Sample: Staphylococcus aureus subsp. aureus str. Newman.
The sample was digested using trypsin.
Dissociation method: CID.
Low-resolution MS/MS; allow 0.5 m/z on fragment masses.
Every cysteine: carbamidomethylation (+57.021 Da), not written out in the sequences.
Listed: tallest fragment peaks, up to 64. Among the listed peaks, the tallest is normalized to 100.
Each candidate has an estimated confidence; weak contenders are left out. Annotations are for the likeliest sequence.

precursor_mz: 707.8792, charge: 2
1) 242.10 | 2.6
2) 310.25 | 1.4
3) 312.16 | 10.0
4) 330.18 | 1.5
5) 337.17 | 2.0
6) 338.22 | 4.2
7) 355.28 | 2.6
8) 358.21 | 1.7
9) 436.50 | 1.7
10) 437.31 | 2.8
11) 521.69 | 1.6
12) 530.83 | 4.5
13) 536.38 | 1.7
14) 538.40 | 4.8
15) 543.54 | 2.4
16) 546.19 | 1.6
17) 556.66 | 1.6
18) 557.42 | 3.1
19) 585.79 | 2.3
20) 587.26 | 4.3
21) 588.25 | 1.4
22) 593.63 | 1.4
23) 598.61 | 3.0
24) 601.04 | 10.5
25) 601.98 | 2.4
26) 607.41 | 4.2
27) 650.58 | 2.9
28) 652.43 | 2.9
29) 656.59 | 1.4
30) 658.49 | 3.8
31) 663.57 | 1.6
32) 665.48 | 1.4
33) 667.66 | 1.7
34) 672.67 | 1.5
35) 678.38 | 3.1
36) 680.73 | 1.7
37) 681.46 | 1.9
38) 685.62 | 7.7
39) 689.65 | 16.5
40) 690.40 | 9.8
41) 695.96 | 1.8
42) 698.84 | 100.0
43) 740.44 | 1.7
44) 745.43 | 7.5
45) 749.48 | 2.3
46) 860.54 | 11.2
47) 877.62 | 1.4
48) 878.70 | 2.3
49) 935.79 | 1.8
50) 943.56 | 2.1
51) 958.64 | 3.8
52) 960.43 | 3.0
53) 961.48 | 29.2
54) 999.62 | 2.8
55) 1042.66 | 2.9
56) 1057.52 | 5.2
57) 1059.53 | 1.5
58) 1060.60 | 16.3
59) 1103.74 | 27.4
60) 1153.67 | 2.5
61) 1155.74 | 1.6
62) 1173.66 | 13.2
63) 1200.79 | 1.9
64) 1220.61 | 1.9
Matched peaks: 437.31: b4-NH3, 530.83: y10 2+, 538.40: b5-NH3, 557.42: y5, 652.43: b6-H2O, 658.49: y6, 698.84: prec-H2O 2+, 745.43: y7, 860.54: y8, 943.56: y9-H2O, 961.48: y9, 1060.60: y10 or b10, 1173.66: y11 or b11
Matches: {"QIIVTDSTSDLSK[+8.0142]": "confident"}
Molecular formula: C53[13C]6H103N13[15N]2O24
Theoretical neutral mass: 1413.7442 Da
Intensity explained: 52%
Organism: Staphylococcus aureus
Measured neutral mass: 1413.744 Da
Residues whose order the peaks leave open: Q1-I3, S9-K13